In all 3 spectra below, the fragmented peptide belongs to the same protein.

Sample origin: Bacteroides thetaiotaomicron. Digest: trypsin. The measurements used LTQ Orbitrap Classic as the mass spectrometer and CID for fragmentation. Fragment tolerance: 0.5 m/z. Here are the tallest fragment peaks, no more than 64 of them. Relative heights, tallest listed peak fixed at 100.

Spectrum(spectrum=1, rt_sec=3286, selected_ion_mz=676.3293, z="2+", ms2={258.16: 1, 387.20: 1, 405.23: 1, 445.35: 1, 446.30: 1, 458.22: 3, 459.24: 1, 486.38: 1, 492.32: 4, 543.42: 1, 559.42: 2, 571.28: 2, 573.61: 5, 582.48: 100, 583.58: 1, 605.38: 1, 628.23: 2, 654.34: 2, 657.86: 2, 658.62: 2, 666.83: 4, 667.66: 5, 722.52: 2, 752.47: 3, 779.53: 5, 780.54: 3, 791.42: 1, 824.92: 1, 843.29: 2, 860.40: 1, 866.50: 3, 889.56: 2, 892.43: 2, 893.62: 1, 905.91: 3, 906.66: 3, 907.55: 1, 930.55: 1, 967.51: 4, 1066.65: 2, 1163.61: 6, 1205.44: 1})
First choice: GMPVTNFISEEK
Chance of being right: 0.99
Close rivals: none
Assigned peaks: y3 +EEK at 405.23, y4 +S at 492.32, y5 +I at 605.38, y6 +F at 752.47, y7 +N at 866.50, y8 +T at 967.51, y10 +PV at 1163.61, y10^2+ at 582.48, a5 at 458.22

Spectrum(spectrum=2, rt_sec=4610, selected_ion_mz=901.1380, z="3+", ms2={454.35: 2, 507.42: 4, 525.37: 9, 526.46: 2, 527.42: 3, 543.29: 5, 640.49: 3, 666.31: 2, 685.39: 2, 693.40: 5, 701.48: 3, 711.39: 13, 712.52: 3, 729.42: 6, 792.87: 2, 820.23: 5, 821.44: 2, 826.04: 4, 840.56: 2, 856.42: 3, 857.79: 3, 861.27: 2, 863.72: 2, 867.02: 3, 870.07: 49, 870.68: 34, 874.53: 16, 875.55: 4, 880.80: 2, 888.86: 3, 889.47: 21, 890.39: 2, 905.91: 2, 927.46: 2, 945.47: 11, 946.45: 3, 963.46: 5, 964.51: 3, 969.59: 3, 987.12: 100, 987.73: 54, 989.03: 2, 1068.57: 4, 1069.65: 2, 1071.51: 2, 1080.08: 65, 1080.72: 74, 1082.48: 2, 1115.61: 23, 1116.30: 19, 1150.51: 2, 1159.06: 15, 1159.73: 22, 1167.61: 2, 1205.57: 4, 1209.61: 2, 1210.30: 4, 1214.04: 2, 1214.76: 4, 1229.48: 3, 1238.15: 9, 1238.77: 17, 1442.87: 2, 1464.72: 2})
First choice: LLGTSAWYAPGAAGAFVVESILHDQK
Chance of being right: 0.99
Close rivals: none
Assigned peaks: y4 at 527.42, y5 +L at 640.49, y8 +ESI at 969.59, y9 +V at 1068.57, y10 +V at 1167.61, y12^2+ +AF at 693.40, y13 +G at 1442.87, y17^2+ at 870.07, y19^2+ +YA at 987.12, y20^2+ +W at 1080.08, y21^2+ +A at 1115.61, y22^2+ +S at 1159.06, y23^2+ +T at 1209.61, y24^2+ +G at 1238.15, b6 at 543.29, b7 +W at 729.42, b9 +YA at 963.46, b18^2+ at 867.02, b24^2+ at 1214.04, b6-H2O at 525.37, b7-H2O at 711.39, b8-H2O at 874.53, b9-H2O at 945.47, b6-H2O iso1 at 526.46, b7-H2O iso1 at 712.52, b8-H2O iso1 at 875.55, b9-H2O iso1 at 946.45, b9 iso1 at 964.51, y9 iso1 at 1069.65

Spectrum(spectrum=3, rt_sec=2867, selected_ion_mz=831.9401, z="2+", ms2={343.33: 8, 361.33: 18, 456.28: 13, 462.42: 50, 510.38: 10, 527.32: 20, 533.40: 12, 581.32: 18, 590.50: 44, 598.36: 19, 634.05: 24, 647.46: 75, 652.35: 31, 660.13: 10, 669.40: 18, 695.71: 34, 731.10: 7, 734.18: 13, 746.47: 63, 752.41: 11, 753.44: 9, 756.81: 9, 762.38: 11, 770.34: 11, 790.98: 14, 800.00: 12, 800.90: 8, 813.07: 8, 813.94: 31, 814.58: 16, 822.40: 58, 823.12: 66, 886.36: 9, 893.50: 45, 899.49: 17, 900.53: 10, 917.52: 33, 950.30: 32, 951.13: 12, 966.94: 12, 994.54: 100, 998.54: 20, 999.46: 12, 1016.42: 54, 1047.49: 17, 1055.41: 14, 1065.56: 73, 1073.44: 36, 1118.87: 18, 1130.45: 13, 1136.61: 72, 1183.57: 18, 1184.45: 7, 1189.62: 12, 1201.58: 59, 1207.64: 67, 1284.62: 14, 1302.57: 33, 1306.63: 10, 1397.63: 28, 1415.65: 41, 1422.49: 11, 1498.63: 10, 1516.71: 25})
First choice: LNEVAAATM[Oxidation]VGGATLTK
Chance of being right: 0.99
Close rivals: none
Assigned peaks: y3 +LTK at 361.33, y4 +T at 462.42, y5 +A at 533.40, y6 +G at 590.50, y7 +G at 647.46, y8 +V at 746.47, y9 +M[Oxidation] at 893.50, y10 +T at 994.54, y11 +A at 1065.56, y12 +A at 1136.61, y13 +A at 1207.64, y14 +V at 1306.63, b4 at 456.28, b5 +A at 527.32, b6 +A at 598.36, b7 +A at 669.40, b8 +T at 770.34, b9 +M[Oxidation] at 917.52, b10 +V at 1016.42, b11 +G at 1073.44, b12 +G at 1130.45, b13 +A at 1201.58, b14 +T at 1302.57, b15 +L at 1415.65, b16 +T at 1516.71, y3-H2O at 343.33, y11-H2O at 1047.49, y13-H2O at 1189.62, b5-NH3 at 510.38, b6-NH3 at 581.32, b7-NH3 at 652.35, b8-H2O at 752.41, b9-H2O at 899.49, b10-H2O at 998.54, b11-H2O at 1055.41, b13-H2O at 1183.57, b14-H2O at 1284.62, b15-H2O at 1397.63, b16-H2O at 1498.63, precursor-H2O^2+ at 823.12, b9-H2O iso1 at 900.53

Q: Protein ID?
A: Malate dehydrogenase (mdh, Q8A0W0).

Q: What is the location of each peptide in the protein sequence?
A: GMPVTNFISEEK (192-203), LNEVAAATMVGGATLTK (204-220), LLGTSAWYAPGAAGAFVVESILHDQK (221-246).

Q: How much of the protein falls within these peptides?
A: 55 of its 313 residues (18%).